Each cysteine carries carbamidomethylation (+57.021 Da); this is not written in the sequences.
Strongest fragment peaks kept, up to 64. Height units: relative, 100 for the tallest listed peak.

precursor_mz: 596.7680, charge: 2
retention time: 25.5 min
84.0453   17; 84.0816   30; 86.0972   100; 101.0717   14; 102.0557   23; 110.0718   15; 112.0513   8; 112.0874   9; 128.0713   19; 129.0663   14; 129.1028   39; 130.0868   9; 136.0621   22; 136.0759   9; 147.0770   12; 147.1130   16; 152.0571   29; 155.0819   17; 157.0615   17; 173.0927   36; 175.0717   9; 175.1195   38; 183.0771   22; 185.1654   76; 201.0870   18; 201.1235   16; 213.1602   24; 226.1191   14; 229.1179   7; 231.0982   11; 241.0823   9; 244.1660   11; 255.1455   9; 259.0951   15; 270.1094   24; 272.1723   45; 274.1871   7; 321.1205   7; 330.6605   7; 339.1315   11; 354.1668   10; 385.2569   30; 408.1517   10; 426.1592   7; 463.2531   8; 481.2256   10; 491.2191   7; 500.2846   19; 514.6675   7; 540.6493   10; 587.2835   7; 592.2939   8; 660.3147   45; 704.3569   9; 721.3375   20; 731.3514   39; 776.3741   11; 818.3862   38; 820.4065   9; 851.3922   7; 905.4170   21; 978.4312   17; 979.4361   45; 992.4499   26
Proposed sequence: EASSSACDLPR
Probability correct: 99%
Mods: only the fixed ones
Intensity explained: 50%
Bonds covered: 9 of 10
From protein: 2-aminoethanethiol dioxygenase (ADO, Q96SZ5)
Position in protein: 233-243
Taxon: Homo sapiens
Measured neutral mass: 1191.521 Da
Ions assigned:
84.0453   17 imm E-H2O; 84.0816   30 unassigned; 86.0972   100 imm L/I; 101.0717   14 unassigned; 102.0557   23 a1; 110.0718   15 unassigned; 112.0513   8 unassigned; 112.0874   9 imm R-NH3; 128.0713   19 unassigned; 129.0663   14 unassigned; 129.1028   39 unassigned; 130.0868   9 unassigned; 136.0621   22 unassigned; 136.0759   9 unassigned; 147.0770   12 internal-SS-CO; 147.1130   16 unassigned; 152.0571   29 unassigned; 155.0819   17 unassigned; 157.0615   17 internal-SS-H2O; 173.0927   36 a2; 175.0717   9 internal-SS; 175.1195   38 y1; 183.0771   22 b2-H2O; 185.1654   76 unassigned; 201.0870   18 b2; 201.1235   16 internal-DL-CO; 213.1602   24 unassigned; 226.1191   14 unassigned; 229.1179   7 internal-DL; 231.0982   11 unassigned; 241.0823   9 unassigned; 244.1660   11 unassigned; 255.1455   9 y2-NH3; 259.0951   15 unassigned; 270.1094   24 b3-H2O; 272.1723   45 y2; 274.1871   7 unassigned; 321.1205   7 unassigned; 330.6605   7 y5 2+; 339.1315   11 unassigned; 354.1668   10 unassigned; 385.2569   30 y3; 408.1517   10 unassigned; 426.1592   7 unassigned; 463.2531   8 unassigned; 481.2256   10 unassigned; 491.2191   7 unassigned; 500.2846   19 y4; 514.6675   7 unassigned; 540.6493   10 unassigned; 587.2835   7 unassigned; 592.2939   8 unassigned; 660.3147   45 y5; 704.3569   9 unassigned; 721.3375   20 unassigned; 731.3514   39 y6; 776.3741   11 unassigned; 818.3862   38 y7; 820.4065   9 unassigned; 851.3922   7 unassigned; 905.4170   21 y8; 978.4312   17 unassigned; 979.4361   45 unassigned; 992.4499   26 y9

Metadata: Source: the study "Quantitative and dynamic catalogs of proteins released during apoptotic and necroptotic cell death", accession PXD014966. The biological material was derived from Homo sapiens. Sample details: time: 3 h; method: label-free. Proteolysis was carried out with trypsin. Peptides were fragmented with HCD.